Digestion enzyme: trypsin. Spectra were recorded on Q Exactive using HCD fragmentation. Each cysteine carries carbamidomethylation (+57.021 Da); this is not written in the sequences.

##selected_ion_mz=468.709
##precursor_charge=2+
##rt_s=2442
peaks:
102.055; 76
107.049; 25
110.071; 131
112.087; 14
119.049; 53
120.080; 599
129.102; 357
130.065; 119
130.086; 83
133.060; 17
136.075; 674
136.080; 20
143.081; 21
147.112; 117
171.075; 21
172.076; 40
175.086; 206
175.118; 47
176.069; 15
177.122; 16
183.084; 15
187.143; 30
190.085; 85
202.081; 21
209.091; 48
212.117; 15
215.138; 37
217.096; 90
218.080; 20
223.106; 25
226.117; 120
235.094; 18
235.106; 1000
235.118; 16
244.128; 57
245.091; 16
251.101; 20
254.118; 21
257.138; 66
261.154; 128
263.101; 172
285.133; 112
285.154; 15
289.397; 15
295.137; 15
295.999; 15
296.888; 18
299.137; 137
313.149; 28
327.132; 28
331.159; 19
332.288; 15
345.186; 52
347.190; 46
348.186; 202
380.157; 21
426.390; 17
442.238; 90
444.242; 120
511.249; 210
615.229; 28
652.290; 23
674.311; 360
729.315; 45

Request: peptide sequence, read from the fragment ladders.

In neutral form, the 2+ precursor at m/z 468.709 has a mass of 935.403 Da.

y-ion series, C-terminus onward, starting at 19.018 (water plus a proton):
y1 147.112: +128.094 = K
y2 261.154: +114.042 = N
y3 348.186: +87.032 = S
y4 511.249: +163.063 = Y
y5 674.311: +163.062 = Y
Last y -> MH+ (whole peptide): 262.10 = perhaps D + F, or M + M (order unknown)

The steps fix [262.10 Da]YYSNK, where a mass stands for residues that they leave open.

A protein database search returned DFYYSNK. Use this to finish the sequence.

DF accounts for the 262.10 gap (calc. 262.095).
Calculated mass 935.402 Da; observed 935.403 Da.

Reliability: 0.99
Assigned peaks:
120.080: imm. F
129.102: y1-H2O
130.086: y1-NH3
136.075: imm. Y
147.112: y1
202.081: int SN
223.106: int YS-CO
235.106: a2
244.128: y2-NH3
245.091: b2-H2O
251.101: int YS
261.154: y2
263.101: b2
299.137: int YY-CO
327.132: int YY
331.159: y3-NH3
348.186: y3
511.249: y4
674.311: y5